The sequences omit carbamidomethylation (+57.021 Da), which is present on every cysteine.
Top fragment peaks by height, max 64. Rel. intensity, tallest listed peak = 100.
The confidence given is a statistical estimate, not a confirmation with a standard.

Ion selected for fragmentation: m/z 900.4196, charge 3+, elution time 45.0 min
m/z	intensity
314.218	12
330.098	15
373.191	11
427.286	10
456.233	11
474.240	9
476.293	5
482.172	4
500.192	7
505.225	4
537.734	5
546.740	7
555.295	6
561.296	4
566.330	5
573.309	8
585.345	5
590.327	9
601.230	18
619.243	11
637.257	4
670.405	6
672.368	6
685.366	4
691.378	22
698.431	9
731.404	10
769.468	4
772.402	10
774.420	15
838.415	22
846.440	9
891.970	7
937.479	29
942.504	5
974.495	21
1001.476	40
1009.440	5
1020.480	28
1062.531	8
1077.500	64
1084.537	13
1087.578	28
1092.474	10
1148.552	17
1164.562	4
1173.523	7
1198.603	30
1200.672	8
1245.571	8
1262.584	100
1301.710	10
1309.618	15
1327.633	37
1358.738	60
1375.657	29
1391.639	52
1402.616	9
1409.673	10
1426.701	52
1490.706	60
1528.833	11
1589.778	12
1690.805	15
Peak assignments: y4 (476.293), y5 +N (590.327), y6 +T (691.378), y7 +M[+15.9949] (838.415), y8 +Y (1001.476), y9 +F (1148.552), y10 +N (1262.584), y11 +E (1391.639), y12 +V (1490.706), y13 +V (1589.778), y14 +T (1690.805), b6 (637.257), b9 +PFQ (1009.440), y5-NH3 (573.309), y7-CH4SO (774.420), y8-CH4SO (937.479), y10-NH3 (1245.571), y11-CH4SO (1327.633), y12-CH4SO (1426.701), b6-H2O (619.243), b10-H2O (1092.474), int. PFQ (373.191), int. TPFQ (474.240)
Ranking:
#1 EAM[+15.9949]STTPFQTVVENFYM[+15.9949]TNSITR: 99%
Modified residues: oxidation on M3 and oxidation on M17
Elemental formula: C116H179N29O41S2
Monoisotopic mass: 2698.2255 Da
Error: +4.3 ppm
Matched intensity: 51%
Protein match: NADH dehydrogenase [ubiquinone] iron-sulfur protein 1, mitochondrial (EMB1467, Q9FGI6)
Protein positions: 708-730
Order not shown by the fragments: E1-T6, P7-Q9, S20-R23
Looks chimeric with: SAIGIGTLLQDGLGDTIR (2+), giving y8 (846.440), y9 (974.495), y10 (1087.578), y11 (1200.672), y12 (1301.710), y13 (1358.738)

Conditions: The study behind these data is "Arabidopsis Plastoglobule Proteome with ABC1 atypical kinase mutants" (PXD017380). This sample is of Arabidopsis thaliana origin. Enzyme: trypsin. Measurements were performed with Q Exactive as the instrument.